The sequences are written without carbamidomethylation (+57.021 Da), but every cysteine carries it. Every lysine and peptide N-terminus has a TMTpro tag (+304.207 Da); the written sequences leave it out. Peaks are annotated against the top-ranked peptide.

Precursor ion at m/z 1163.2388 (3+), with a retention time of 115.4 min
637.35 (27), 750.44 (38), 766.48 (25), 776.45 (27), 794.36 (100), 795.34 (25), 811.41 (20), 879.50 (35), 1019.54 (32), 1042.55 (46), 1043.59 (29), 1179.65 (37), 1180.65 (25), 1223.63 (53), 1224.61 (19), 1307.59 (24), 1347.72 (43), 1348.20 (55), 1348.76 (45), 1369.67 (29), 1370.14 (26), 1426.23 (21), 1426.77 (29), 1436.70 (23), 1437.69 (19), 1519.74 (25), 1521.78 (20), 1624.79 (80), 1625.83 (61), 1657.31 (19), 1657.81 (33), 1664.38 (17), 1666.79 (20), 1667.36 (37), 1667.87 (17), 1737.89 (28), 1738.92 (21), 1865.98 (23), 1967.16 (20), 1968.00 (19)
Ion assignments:
637.35 y5
750.44 y6 +L
879.50 y7 +E
1042.55 y8 +Y
1179.65 y9 +H
1307.59 y10 +Q
1436.70 y11 +E
1624.79 y13 +GM
1737.89 y14 +L
1865.98 y15 +Q
1347.72 y23^2+
794.36 b4
1019.54 b6 +PQ
1521.78 b11
1369.67 b21^2+
1426.23 b22^2+ +L
1657.31 b26^2+
776.45 b4-H2O
766.48 a4
1223.63 b8 or b19^2+
795.34 b4 M+1
1043.59 y8 M+1
1180.65 y9 M+1
1437.69 y11 M+1
1625.83 y13 M+1
1738.92 y14 M+1
Interpretation: ESSWPQGFGQLTQLGMEQHYELGEYIR (0.99)
Formula: C150[13C]7H232N38[15N]2O48S; Calculated mass: 3486.6839 Da; Precursor error: +3.1 ppm; Precursor neutral mass: 3486.695 Da; Residues whose order the peaks leave open: E1-W4, P5-Q6, G7-L11, G15-M16, G23-I26

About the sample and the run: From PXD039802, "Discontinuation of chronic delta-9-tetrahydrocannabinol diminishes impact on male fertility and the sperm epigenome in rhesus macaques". The specimen is from Macaca mulatta. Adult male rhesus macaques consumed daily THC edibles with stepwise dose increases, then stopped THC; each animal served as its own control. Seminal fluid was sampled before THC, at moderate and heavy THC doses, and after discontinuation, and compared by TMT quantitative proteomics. The sample: run type: fraction series; material: seminal fluid; mixed conditions: pre-THC, moderate THC, heavy THC and post-discontinuation samples plus pooled reference. Protein cleavage by trypsin. For these measurements the instrument was Orbitrap Fusion. Fragment masses are of low resolution, good to about 0.5 m/z.